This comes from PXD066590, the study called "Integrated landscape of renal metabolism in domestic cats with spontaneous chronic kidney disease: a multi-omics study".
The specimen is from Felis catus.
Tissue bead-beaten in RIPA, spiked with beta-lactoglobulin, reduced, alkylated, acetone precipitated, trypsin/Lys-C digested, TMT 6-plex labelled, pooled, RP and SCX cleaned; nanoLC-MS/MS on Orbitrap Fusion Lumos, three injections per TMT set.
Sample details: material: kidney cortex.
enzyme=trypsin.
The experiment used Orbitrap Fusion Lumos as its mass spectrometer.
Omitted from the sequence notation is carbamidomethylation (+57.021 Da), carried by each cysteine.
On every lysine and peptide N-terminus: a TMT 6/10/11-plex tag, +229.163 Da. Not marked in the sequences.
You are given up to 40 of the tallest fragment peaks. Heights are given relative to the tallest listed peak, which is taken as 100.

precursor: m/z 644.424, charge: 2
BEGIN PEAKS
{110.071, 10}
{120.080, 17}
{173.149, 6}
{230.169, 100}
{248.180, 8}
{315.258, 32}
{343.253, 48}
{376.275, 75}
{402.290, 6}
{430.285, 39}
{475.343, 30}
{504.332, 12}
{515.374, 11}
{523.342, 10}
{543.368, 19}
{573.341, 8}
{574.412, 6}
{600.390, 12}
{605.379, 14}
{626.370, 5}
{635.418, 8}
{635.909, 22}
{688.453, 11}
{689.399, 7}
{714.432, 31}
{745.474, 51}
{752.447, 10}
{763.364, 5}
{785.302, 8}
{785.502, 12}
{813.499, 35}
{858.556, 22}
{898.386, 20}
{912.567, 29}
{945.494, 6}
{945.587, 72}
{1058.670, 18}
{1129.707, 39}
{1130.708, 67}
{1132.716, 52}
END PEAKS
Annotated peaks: 376.275: y1 +K | 475.343: y2 +V | 574.412: y3 +V | 688.453: y4 +N | 745.474: y5 +G | 858.556: y6 +I | 945.587: y7 +S | 343.253: b1 +I | 430.285: b2 +S | 543.368: b3 +I | 600.390: b4 +G | 714.432: b5 +N | 813.499: b6 +V | 912.567: b7 +V | 315.258: a1 | 402.290: a2 | 515.374: a3 | 785.502: a6 | 635.418: precursor-H2O++ | 635.909: precursor-NH3++ | 230.169: tag ion
Candidate sequences:
- ISIGNVVK 99%
Modified residues: only the fixed ones
Chemical formula: C53[13C]8H108N12[15N]2O15
Observed mass: 1286.833 Da